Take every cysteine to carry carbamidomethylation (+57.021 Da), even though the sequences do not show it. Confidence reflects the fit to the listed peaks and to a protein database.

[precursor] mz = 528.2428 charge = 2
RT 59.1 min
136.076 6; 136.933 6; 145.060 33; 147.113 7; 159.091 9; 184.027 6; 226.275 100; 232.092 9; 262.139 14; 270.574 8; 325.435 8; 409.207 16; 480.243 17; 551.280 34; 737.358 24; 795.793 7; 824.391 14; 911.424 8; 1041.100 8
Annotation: y1 +K = 147.113, y2 +D = 262.139, y3 +F = 409.207, y4 +A = 480.243, y5 +A = 551.280, y6 +W = 737.358, y7 +S = 824.391, y8 +S = 911.424, b2 +SG = 145.060, b3 +S = 232.092, imm(W) = 159.091
Call: SGSSWAAFDK (prob. 99%)
Modifications: none
Chemical formula: C47H66N12O16
Theoretical neutral mass: 1054.4720 Da
Error: -0.9 ppm
Intensity explained: 55%
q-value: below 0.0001
From protein: Uncharacterized protein (CHLRE_11g468050v5, A0A2K3D836)

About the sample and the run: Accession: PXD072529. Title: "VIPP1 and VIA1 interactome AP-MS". The study's record names Synechocystis sp. PCC 6803 and Chlamydomonas reinhardtii. Experimental condition: extract: co-immunoprecipitation eluate, in-gel trypsin digest. The enzyme used for digestion was trypsin. Peptide fragmentation: HCD.